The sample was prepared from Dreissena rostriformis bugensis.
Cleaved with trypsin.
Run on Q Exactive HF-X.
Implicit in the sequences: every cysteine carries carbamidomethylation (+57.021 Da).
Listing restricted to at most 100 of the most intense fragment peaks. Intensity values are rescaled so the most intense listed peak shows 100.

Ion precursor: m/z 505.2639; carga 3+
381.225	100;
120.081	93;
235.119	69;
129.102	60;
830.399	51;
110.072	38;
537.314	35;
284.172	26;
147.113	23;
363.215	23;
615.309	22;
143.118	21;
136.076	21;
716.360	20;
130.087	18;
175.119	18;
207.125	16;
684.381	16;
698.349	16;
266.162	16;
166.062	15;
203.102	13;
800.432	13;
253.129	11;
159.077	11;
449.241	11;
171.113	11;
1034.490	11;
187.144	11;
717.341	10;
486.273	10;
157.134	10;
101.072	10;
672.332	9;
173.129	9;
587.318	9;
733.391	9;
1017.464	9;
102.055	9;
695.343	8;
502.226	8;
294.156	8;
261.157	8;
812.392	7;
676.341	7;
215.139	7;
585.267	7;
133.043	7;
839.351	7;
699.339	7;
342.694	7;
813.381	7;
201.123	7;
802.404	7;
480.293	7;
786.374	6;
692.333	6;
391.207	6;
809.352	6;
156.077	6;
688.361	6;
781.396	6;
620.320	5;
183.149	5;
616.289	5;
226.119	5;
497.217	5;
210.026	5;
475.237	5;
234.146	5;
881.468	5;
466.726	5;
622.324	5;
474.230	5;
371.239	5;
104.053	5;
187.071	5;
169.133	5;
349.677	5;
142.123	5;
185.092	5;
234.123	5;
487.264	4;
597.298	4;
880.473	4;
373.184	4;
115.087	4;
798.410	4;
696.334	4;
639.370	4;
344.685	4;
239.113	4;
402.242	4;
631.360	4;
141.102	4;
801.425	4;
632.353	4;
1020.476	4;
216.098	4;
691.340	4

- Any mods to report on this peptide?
  None to report.

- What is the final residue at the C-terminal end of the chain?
  Lysine, written K.

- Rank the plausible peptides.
  #1 LTRDETNFGVPHK: 0.99

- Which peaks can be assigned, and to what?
  381.225 [y3], 120.081 [Imm-F], 235.119 [int. PH], 129.102 [y1-H2O], 830.399 [b7], 110.072 [Imm-H], 537.314 [y5], 284.172 [y2], 147.113 [y1], 363.215 [y3-H2O], 615.309 [b5], 716.360 [b6], 130.087 [y1-NH3], 207.125 [int. PH-CO], 684.381 [y6], 698.349 [b6-H2O], 266.162 [y2-H2O], 1034.490 [b9], 187.144 [a2], 486.273 [b4], 587.318 [a5], 1017.464 [b9-NH3], 102.055 [Imm-E], 502.226 [int. TRDE], 812.392 [b7-H2O], 215.139 [b2], 699.339 [b6-NH3], 342.694 [y6++], 813.381 [b7-NH3], 802.404 [a7], 480.293 [y4], 692.333 [y12-NH3++], 391.207 [y7-NH3++], 688.361 [a6], 781.396 [y7-NH3], 881.468 [y8-H2O], 371.239 [b3], 349.677 [b6-H2O++], 597.298 [b5-H2O], 373.184 [int. TRD], 216.098 [int. TN]

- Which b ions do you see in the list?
  b2, b3, b4, b5, b6, b7 and b9.

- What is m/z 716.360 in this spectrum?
  The ion b6 accounts for m/z 716.360: the first 6 residues (LTRDET), charge 1+.

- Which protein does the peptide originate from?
  Small ribosomal subunit protein RACK1 (DPMN_025472, A0A9D4LPD0, Dreissena polymorpha), residues 41 to 53.